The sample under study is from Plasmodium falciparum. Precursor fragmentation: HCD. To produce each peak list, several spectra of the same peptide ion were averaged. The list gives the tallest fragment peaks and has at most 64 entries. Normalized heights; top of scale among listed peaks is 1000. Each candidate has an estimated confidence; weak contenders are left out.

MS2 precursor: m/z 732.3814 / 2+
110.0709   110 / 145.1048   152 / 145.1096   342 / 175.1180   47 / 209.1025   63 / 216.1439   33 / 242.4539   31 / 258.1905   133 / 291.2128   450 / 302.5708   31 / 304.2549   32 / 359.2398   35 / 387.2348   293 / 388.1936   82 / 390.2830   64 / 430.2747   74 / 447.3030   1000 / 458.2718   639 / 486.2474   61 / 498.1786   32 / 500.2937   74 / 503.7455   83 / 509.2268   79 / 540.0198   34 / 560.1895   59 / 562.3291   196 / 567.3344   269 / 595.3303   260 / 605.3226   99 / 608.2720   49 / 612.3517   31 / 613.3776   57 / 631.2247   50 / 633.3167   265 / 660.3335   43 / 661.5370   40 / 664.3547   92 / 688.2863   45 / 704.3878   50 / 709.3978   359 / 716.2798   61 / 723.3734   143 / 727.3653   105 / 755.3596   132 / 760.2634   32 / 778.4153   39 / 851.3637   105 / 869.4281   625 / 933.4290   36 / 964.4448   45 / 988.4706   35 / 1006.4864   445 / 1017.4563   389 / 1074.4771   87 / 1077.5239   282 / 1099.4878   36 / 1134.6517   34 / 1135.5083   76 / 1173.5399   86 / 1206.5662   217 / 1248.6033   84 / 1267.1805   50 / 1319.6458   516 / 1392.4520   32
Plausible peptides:
1) (itraq4)-LEAHC(cam)FDGVK(itraq4) - firm
Calculated monoisotopic mass: 1462.7482 Da | Explained intensity: 74% | Backbone bonds with an ion: 9 of 9
Peak labels: 447.3030 y(3) | 458.2718 b(3) | 869.4281 y(6) | 291.2128 y(1) | 1006.4864 y(7) | 1017.4563 b(7) | 709.3978 y(5) | 145.1096 intact tag | 387.2348 b(2) | 1077.5239 y(8) | 567.3344 a(4) | 595.3303 b(4) | 1206.5662 y(9) | 562.3291 y(4) | 723.3734 prec-H2O^2+ | 258.1905 b(1) | 755.3596 b(5) | 110.0709 imm(H) | 727.3653 a(5) | 1074.4771 b(8) | 1173.5399 b(9) | 503.7455 y(7)^2+ | 509.2268 b(7)^2+ | 430.2747 a(3) | 390.2830 y(2) | 209.1025 internal AH | 560.1895 internal HC(cam)FD | 359.2398 a(2) | 988.4706 y(7)-H2O | 498.1786 internal EAHC(cam)